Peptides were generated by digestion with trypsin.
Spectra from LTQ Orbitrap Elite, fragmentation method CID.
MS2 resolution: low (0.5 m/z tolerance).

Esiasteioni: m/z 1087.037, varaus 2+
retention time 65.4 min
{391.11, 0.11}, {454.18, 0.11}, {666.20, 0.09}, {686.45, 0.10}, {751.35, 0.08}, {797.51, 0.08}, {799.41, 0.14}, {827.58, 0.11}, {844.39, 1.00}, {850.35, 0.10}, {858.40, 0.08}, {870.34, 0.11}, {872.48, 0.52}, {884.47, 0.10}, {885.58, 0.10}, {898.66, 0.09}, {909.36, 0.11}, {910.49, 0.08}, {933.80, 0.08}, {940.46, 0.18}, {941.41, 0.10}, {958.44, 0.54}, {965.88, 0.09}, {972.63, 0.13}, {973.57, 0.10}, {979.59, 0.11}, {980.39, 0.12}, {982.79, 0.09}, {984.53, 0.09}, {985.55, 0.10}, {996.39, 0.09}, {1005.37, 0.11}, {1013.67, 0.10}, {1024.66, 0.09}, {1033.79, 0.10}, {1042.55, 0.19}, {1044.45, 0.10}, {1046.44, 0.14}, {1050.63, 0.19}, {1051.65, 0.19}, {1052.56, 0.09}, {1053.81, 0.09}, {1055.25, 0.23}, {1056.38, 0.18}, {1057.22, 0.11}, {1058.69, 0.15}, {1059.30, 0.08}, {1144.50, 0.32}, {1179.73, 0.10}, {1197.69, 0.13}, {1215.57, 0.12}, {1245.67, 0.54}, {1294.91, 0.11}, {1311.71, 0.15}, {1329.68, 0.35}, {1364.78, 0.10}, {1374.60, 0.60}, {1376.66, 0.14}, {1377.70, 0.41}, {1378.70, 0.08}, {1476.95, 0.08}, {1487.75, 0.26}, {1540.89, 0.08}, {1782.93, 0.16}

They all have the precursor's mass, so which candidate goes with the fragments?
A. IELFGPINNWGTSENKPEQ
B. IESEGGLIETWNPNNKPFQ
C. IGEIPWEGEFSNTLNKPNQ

Best fit: B
Tally of matched b and y ions: 4 for A, 17 for B and 2 for C.

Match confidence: 0.99
Fragment ions:
y3	391.11
b7	686.45
b8	799.41
y7	844.39
y8-18 or b17(2+)	940.46
y8	958.44
y17(2+)	965.88
y9	1144.50
b11	1215.57
y10	1245.67
b12-18	1311.71
b12	1329.68
y11	1374.60
y12	1487.75
b16	1782.93